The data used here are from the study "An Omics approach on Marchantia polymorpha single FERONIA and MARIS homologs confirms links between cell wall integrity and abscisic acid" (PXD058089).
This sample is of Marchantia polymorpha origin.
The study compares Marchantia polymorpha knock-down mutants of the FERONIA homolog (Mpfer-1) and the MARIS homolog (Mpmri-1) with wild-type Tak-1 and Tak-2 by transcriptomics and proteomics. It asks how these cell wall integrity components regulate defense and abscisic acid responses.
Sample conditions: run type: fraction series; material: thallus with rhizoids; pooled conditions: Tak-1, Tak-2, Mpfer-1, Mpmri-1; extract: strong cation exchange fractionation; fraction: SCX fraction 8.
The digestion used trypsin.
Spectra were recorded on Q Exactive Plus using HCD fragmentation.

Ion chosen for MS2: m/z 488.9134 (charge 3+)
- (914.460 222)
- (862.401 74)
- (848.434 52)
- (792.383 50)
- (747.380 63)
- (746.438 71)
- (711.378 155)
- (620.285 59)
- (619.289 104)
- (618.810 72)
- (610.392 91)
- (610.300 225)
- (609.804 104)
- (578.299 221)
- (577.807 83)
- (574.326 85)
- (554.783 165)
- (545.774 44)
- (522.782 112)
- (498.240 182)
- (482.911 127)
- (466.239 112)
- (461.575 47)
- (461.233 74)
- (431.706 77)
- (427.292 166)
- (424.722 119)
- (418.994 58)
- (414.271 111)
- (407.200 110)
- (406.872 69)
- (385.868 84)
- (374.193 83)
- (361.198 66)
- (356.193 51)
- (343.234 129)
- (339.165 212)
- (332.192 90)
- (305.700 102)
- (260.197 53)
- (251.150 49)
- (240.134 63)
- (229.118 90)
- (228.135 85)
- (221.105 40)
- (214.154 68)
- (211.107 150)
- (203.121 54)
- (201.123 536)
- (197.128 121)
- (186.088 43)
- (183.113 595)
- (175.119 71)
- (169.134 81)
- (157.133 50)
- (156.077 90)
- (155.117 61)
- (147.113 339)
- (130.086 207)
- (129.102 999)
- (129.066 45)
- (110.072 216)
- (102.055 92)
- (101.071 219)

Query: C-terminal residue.
Lysine, symbol K.

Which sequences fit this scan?
- EVQIM[Oxidation]HHLEGQK: confident, 99%

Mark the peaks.
Imm-Q 101.071
a1 102.055
Imm-H 110.072
y1-H2O 129.102
y1-NH3 130.086
y1 147.113
a2 201.123
b2-H2O 211.107
b2 229.118
y3 332.192
b3-H2O 339.165
y6²⁺ 356.193
y7²⁺ 424.722
y4 461.233
y8-CH4SO²⁺ 466.239
precursor-H2O³⁺ 482.911
y8²⁺ 498.240
y9-CH4SO²⁺ 522.782
y9-H2O²⁺ 545.774
y9²⁺ 554.783
y10-H2O²⁺ 609.804
y10-NH3²⁺ 610.300
y10²⁺ 618.810
y6 711.378
y7 848.434

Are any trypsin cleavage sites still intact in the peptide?
Count: 0.

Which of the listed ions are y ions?
y1, y3, y4, y6, y7, y8, y9 and y10.

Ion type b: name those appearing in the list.
b2.